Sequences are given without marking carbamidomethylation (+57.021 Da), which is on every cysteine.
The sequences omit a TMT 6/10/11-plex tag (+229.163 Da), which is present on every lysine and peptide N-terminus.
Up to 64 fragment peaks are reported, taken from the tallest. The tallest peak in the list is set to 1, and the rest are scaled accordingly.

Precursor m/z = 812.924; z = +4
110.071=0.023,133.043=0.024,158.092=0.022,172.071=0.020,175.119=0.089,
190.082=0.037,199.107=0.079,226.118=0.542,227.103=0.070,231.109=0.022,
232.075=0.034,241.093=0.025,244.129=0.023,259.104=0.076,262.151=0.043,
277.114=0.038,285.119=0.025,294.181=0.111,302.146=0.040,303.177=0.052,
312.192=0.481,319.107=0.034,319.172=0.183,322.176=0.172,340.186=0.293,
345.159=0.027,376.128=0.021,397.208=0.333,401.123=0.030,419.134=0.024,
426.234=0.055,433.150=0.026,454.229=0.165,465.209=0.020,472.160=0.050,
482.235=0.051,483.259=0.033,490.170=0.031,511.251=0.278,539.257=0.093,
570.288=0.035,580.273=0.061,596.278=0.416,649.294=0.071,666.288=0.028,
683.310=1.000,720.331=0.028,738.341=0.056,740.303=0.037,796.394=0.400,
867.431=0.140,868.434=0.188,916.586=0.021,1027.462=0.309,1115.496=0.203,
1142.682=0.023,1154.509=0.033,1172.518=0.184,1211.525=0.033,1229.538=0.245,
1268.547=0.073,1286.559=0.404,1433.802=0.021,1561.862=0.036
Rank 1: SEKIPEYQQLLNDIHQCYLDQR (fairly high)
PTMs: only the fixed ones | Elemental formula: C137[13C]8H228N36[15N]2O44S | Theoretical neutral mass: 3247.6701 Da | Explained intensity: 4% | Bond coverage: 6 of 21 | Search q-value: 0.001 | From protein: Conserved oligomeric Golgi complex subunit 3 (COG3, Q96JB2) | Residues: 318-339 | Stretches of unproven order: S1-I4, P5-E6, Y7-Q8, L10-D20
What each peak is:
110.071=0.023 imm(H),133.043=0.024 imm(C(cam)),158.092=0.022 y1-NH3,172.071=0.020 n/a,175.119=0.089 y1,
190.082=0.037 n/a,199.107=0.079 n/a,226.118=0.542 n/a,227.103=0.070 n/a,231.109=0.022 n/a,
232.075=0.034 n/a,241.093=0.025 n/a,244.129=0.023 n/a,259.104=0.076 n/a,262.151=0.043 n/a,
277.114=0.038 n/a,285.119=0.025 n/a,294.181=0.111 n/a,302.146=0.040 n/a,303.177=0.052 y2,
312.192=0.481 n/a,319.107=0.034 n/a,319.172=0.183 n/a,322.176=0.172 n/a,340.186=0.293 n/a,
345.159=0.027 n/a,376.128=0.021 n/a,397.208=0.333 n/a,401.123=0.030 n/a,419.134=0.024 n/a,
426.234=0.055 n/a,433.150=0.026 n/a,454.229=0.165 n/a,465.209=0.020 n/a,472.160=0.050 n/a,
482.235=0.051 n/a,483.259=0.033 n/a,490.170=0.031 n/a,511.251=0.278 n/a,539.257=0.093 n/a,
570.288=0.035 n/a,580.273=0.061 n/a,596.278=0.416 n/a,649.294=0.071 n/a,666.288=0.028 n/a,
683.310=1.000 n/a,720.331=0.028 n/a,738.341=0.056 n/a,740.303=0.037 n/a,796.394=0.400 n/a,
867.431=0.140 n/a,868.434=0.188 n/a,916.586=0.021 b4,1027.462=0.309 n/a,1115.496=0.203 n/a,
1142.682=0.023 b6,1154.509=0.033 n/a,1172.518=0.184 n/a,1211.525=0.033 n/a,1229.538=0.245 n/a,
1268.547=0.073 n/a,1286.559=0.404 n/a,1433.802=0.021 b8,1561.862=0.036 b9

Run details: Sample species: Homo sapiens. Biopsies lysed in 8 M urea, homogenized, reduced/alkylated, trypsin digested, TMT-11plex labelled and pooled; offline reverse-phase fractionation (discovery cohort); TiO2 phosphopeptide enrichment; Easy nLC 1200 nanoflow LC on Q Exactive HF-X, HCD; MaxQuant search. Experimental condition: material: esophageal biopsy; multiplexed: Barrett's esophagus, paired adjacent normal and non-Barrett's control biopsies. Proteolytic enzyme: trypsin. Acquired on Q Exactive HF-X. Fragment m/z values are singly charged equivalents where a charge could be assigned, and as recorded otherwise.